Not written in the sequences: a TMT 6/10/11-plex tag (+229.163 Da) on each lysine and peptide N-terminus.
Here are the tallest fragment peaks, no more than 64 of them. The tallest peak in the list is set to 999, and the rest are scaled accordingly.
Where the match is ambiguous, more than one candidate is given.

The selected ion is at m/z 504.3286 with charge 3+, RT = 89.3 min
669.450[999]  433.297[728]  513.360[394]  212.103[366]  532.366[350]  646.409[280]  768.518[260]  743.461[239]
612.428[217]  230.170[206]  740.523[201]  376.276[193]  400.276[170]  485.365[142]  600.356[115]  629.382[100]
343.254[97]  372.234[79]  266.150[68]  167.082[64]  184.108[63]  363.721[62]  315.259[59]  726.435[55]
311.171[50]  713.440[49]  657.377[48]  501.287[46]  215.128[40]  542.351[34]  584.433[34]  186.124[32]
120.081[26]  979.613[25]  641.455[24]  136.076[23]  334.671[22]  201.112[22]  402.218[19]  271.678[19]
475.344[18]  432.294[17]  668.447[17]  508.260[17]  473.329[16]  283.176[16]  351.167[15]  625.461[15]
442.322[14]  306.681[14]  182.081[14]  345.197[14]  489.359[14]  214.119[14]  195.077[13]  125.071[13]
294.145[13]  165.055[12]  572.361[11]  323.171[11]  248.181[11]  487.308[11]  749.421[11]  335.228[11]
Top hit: IGIVGVPNVGK (99%)
Chemical formula: C64[13C]8H125N15[15N]2O17 | Theoretical neutral mass: 1509.9648 Da | Share of listed intensity explained: 86% | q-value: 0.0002 | Order taken from the database: none
Peaks accounted for:
376.276,y(1)
433.297,y(2)
532.366,y(3)
646.409,y(4)
743.461,y(5)
372.234,y(5)²⁺
343.254,b(1)
400.276,b(2)
513.360,b(3)
612.428,b(4)
669.450,b(5)
768.518,b(6)
979.613,b(8)
629.382,y(4)-NH3
726.435,y(5)-NH3
363.721,y(5)-NH3²⁺
315.259,a(1)
485.365,a(3)
584.433,a(4)
641.455,a(5)
740.523,a(6)
184.108,int PN-CO
186.124,int NV-CO
212.103,int PN
214.119,int NV
311.171,int VPN
230.170,tag ion

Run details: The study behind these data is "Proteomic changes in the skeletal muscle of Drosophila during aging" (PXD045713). The origin of the sample is Drosophila melanogaster. Peptides were generated by digestion with trypsin. Acquired on Orbitrap Fusion with HCD.